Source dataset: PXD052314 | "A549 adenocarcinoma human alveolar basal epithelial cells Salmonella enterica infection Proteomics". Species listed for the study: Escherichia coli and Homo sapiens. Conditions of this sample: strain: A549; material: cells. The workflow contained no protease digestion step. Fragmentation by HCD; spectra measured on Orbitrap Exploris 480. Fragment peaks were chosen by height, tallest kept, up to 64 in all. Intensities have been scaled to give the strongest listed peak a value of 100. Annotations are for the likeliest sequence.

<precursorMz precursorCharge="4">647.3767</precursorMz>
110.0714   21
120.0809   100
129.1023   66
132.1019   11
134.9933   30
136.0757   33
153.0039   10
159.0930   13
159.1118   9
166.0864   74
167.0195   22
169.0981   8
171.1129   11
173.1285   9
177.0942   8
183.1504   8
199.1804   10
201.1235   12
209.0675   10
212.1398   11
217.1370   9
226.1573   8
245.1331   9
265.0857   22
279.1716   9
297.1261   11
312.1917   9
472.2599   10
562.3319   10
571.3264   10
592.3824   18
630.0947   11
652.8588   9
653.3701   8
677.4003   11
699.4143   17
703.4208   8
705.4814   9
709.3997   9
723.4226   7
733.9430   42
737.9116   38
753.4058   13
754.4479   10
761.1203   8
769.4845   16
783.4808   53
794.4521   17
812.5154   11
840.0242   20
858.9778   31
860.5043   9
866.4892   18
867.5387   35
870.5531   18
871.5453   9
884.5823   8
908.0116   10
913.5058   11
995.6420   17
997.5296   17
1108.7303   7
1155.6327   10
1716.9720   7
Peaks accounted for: 166.0864 [y1], 279.1716 [y2], 870.5531 [y8], 312.1917 [b3], 562.3319 [b5], 652.8588 [b11^2], 709.3997 [b12^2], 737.9116 [b13^2], 794.4521 [b14^2], 858.9778 [b15^2], 171.1129 [a2], 592.3824 [int(PPKGVL)], 110.0714 [imm H], 120.0809 [imm F]
Putative IDs:
1) TPLLHPERFVNLGIEPPKGVLLF 90%
Modified residues: none; Molecular formula: C124H196N30O30; Monoisotopic mass: 2585.4734 Da; Mass error: +1.7 ppm; Share of listed intensity explained: 33%; Bond coverage: 9 of 22; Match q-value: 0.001; Taxon: Homo sapiens; Order not fixed by the main ion series: T1-L3, L4-H5, P6-N11, P16-L21